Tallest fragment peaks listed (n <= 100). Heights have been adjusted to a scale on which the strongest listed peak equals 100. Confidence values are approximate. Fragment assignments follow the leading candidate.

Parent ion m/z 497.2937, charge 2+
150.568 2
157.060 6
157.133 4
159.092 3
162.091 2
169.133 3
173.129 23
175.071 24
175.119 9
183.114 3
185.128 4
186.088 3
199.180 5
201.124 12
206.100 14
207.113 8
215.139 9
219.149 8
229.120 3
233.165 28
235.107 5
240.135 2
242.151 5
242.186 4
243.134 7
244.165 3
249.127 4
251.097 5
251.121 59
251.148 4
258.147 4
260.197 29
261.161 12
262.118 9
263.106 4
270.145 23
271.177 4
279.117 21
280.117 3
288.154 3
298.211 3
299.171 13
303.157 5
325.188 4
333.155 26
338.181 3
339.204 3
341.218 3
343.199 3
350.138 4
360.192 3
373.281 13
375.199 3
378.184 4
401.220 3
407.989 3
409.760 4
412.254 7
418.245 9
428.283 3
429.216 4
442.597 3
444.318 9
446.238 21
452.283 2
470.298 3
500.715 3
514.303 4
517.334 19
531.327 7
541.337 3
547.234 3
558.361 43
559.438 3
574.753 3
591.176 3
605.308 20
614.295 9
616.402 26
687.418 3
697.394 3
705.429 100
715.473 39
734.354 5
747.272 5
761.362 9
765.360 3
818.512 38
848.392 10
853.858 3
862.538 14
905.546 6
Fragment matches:
* 240.135 = int. GSI-H2O
* 242.186 = y2-H2O
* 251.121 = a2
* 258.147 = int. GSI
* 260.197 = y2
* 279.117 = b2
* 343.199 = int. VVGS
* 373.281 = y3
* 378.184 = b3
* 517.334 = y5
* 616.402 = y6
* 715.473 = y7
* 862.538 = y8
Proposed sequence: MFVVGSILK (90%)
Mods: none
Calculated mass: 992.5729 Da
Precursor error: -0.0 ppm
Bonds covered: 6 of 8
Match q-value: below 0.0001
From protein: Helicase HerA barrel domain-containing protein (aq_1682, O67593)
Residues: 396-404
Neutral mass: 992.573 Da
Stretches of unproven order: G5-S6, L8-K9
Probable second peptide in the scan: SSLFNALLK/2 at m/z 496.79, with b2 175.071, b3 288.154, y4 444.318, y5 558.361, y6 705.429, y7 818.512, y8 905.546

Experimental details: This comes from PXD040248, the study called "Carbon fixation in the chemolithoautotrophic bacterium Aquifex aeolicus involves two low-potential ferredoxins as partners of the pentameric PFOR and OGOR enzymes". Sample origin: Aquifex aeolicus. Conditions of this sample: strain: VF5; material: cells; medium: SME mineral medium with thiosulfate under H2/CO2; time: late exponential phase; extract: total protein extract (5% SDS), S-Trap digestion. The peptides result from digestion with trypsin. Setup: Q Exactive, HCD.